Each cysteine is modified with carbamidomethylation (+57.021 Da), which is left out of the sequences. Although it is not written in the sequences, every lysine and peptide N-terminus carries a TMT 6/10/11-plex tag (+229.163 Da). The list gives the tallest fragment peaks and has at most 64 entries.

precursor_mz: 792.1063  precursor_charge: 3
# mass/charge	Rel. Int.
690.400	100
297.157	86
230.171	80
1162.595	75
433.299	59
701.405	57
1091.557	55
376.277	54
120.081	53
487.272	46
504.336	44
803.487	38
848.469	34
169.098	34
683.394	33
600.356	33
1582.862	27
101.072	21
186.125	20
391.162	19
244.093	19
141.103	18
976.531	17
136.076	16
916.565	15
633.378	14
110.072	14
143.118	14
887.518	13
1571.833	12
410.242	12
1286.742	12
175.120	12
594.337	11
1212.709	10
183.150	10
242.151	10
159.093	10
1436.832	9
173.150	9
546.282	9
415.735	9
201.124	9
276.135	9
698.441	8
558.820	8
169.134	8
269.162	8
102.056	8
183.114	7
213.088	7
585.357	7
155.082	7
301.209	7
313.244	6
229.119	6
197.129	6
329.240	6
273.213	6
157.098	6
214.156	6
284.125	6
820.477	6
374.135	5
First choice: AADITFQDAPAQLLGEAGK
Probability: 99%
Close rivals: none
Modified residues: only the fixed ones
Calculated mass: 2373.2946 Da
Matched intensity: 80%
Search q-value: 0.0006
From protein: Acyl-CoA dehydrogenase (H16_A1068, Q0KCR2)
Species: Cupriavidus necator
Measured neutral mass: 2373.297 Da
Explained peaks: 101.07 [Imm-Q] | 102.06 [Imm-E] | 120.08 [Imm-F] | 141.10 [internal AP-CO] | 169.10 [internal AP] | 201.12 [internal DI-CO] | 214.16 [internal QL-CO] | 229.12 [internal DI] | 230.17 [tag ion] | 242.15 [internal QL] | 244.09 [internal QD] | 273.21 [a1] | 276.14 [internal FQ] | 284.13 [internal DAP] | 297.16 [internal PAQ] | 301.21 [b1] | 376.28 [y1] | 391.16 [internal FQD] | 410.24 [internal PAQL] | 433.30 [y2] | 487.27 [b3] | 504.34 [y3] | 600.36 [b4] | 633.38 [y4] | 683.39 [b5-H2O] | 690.40 [y5] | 701.41 [b5] | 803.49 [y6] | 820.48 [a6] | 848.47 [b6] | 916.57 [y7] | 976.53 [b7] | 1091.56 [b8] | 1162.60 [b9] | 1212.71 [y10] | 1571.83 [b13]

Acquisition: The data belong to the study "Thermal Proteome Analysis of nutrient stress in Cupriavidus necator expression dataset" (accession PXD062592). Source species: Cupriavidus necator H16. Experimental condition: strain: H16; material: cells. Proteins were proteolysed with trypsin. Acquired on Q Exactive. Fragment m/z values are singly charged equivalents where a charge could be assigned, and as recorded otherwise.